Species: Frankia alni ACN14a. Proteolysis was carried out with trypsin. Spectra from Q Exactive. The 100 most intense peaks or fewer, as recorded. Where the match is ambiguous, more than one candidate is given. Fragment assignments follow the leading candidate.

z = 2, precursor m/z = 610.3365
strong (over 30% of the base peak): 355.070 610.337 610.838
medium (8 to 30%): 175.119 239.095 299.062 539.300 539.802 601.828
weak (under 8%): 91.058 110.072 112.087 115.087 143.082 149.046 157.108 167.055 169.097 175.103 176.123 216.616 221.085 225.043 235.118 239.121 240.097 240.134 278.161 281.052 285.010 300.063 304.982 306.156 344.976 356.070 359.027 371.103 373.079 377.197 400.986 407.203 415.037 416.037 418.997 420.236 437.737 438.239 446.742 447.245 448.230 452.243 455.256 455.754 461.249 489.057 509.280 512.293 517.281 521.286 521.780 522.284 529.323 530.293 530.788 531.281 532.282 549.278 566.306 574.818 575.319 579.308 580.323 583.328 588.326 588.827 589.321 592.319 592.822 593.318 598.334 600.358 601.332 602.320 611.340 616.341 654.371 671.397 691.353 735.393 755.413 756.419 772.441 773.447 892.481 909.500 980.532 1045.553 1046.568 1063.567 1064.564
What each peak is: {"175.119": "y(1)", "529.323": "y(4)", "600.358": "y(5)", "671.397": "y(6)", "772.441": "y(7)", "909.500": "y(8)", "455.256": "y(8) 2+", "980.532": "y(9)", "539.300": "y(10) 2+", "574.818": "y(11) 2+", "143.082": "b(2)", "240.134": "b(3)", "448.230": "b(5)", "549.278": "b(6)", "691.353": "b(8)", "1045.553": "b(11)", "157.108": "y(1)-H2O", "512.293": "y(4)-NH3", "583.328": "y(5)-NH3", "654.371": "y(6)-NH3", "755.413": "y(7)-NH3", "892.481": "y(8)-NH3", "446.742": "y(8)-NH3 2+", "530.293": "y(10)-H2O 2+", "530.788": "y(10)-NH3 2+", "566.306": "y(11)-NH3 2+", "115.087": "a(2)", "420.236": "a(5)", "521.286": "a(6)", "601.332": "precursor-H2O 2+", "601.828": "precursor-NH3 2+", "610.337": "precursor 2+", "169.097": "internal AP", "306.156": "internal PAH", "407.203": "internal PAHT", "110.072": "immonium H", "112.087": "immonium R-NH3", "176.123": "y(1) M+1", "447.245": "y(8)-NH3 2+ M+1", "455.754": "y(8) 2+ M+1", "539.802": "y(10) 2+ M+1", "575.319": "y(11) 2+ M+1", "610.838": "precursor 2+ M+1", "611.340": "precursor 2+ M+2", "756.419": "y(7)-NH3 M+1", "773.447": "y(7) M+1"}
Candidate peptides:
- AAPAHTAAPTRR: secure, 99%
Formula: C51H86N20O15
From protein: Non-homologous end joining protein Ku (ku, Q0RCZ8)
Residues: 357-368
Taxon: Frankia alni
Precursor neutral mass: 1218.658 Da
Stretches of unproven order: P9-R11